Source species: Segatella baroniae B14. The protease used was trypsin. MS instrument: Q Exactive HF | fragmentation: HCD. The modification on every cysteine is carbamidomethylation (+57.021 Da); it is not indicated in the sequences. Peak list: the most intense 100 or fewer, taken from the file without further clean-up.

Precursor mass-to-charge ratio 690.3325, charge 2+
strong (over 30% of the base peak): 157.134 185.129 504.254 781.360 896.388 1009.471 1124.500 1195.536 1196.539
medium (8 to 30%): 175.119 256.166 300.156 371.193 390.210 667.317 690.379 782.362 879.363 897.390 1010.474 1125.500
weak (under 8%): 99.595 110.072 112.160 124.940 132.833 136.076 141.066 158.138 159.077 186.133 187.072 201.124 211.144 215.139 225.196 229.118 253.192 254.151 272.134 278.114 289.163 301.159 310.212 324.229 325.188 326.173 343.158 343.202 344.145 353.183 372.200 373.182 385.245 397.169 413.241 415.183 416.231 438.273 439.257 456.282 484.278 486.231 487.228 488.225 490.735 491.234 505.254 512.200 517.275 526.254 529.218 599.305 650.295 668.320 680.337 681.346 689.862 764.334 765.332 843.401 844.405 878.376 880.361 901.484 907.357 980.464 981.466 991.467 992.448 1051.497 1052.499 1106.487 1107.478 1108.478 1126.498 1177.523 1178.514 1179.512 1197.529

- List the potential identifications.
  - ALADLDNYNTNR	secure, 99%

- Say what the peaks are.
  * 175.119 = y1 +R
* 289.163 = y2 +N
* 390.210 = y3 +T
* 504.254 = y4 +N
* 667.317 = y5 +Y
* 781.360 = y6 +N
* 896.388 = y7 +D
* 1009.471 = y8 +L
* 1124.500 = y9 +D
* 1195.536 = y10 +A
* 185.129 = b2 +AL
* 256.166 = b3 +A
* 371.193 = b4 +D
* 484.278 = b5 +L
* 599.305 = b6 +D
* 272.134 = y2-NH3
* 372.200 = y3-H2O
* 373.182 = y3-NH3
* 487.228 = y4-NH3
* 650.295 = y5-NH3
* 764.334 = y6-NH3
* 878.376 = y7-H2O
* 879.363 = y7-NH3
* 991.467 = y8-H2O
* 992.448 = y8-NH3
* 1106.487 = y9-H2O
* 1107.478 = y9-NH3
* 1177.523 = y10-H2O
* 1178.514 = y10-NH3
* 353.183 = b4-H2O
* 157.134 = a2
* 456.282 = a5
* 159.077 = internal AD-CO
* 187.072 = internal AD
* 201.124 = internal DL-CO
* 229.118 = internal DL
* 278.114 = internal NY
* 300.156 = internal LAD
* 344.145 = internal DLD
* 413.241 = internal LADL
* 415.183 = internal ADLD
* 136.076 = imm(Y)
* 158.138 = a2 M+1
* 186.133 = b2 M+1
* 301.159 = internal LAD M+1
* 505.254 = y4 M+1
* 668.320 = y5 M+1
* 765.332 = y6-NH3 M+1
* 782.362 = y6 M+1
* 880.361 = y7-NH3 M+1
* 897.390 = y7 M+1
* 1010.474 = y8 M+1
* 1108.478 = y9-NH3 M+1
* 1125.500 = y9 M+1
* 1126.498 = y9 M+2
* 1179.512 = y10-NH3 M+1
* 1196.539 = y10 M+1

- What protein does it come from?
  Uncharacterized protein (PBR_1712, D8DV96), residues 372 to 383.